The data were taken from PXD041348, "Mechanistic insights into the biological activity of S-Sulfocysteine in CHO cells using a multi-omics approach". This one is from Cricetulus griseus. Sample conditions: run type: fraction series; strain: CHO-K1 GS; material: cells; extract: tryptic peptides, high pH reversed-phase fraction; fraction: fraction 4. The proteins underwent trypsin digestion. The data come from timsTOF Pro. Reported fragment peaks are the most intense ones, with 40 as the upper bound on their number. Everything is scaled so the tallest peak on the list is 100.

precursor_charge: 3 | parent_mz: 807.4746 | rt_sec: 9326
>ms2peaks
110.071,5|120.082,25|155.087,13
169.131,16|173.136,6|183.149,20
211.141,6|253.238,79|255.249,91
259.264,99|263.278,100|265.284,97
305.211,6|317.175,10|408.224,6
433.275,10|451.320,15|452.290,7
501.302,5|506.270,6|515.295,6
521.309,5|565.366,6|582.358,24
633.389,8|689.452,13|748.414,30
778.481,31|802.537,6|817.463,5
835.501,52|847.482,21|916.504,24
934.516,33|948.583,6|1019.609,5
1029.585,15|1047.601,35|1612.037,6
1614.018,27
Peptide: [TMTpro]-QSIDVSLPLNTLGPVMK[TMTpro] [0.99]
Modifications: a TMTpro tag on the N-terminus and a TMTpro tag on K17
Calculated monoisotopic mass: 2419.4006 Da
Cleavages seen: 11 of 16
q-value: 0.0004
Labelled peaks:
451.320: y_1
582.358: y_2
778.481: y_4
835.501: y_5
948.583: y_6
433.275: b_1
633.389: b_3
748.414: b_4
847.482: b_5
934.516: b_6
1047.601: b_7
916.504: b_6-H2O
1029.585: b_7-H2O
1019.609: a_7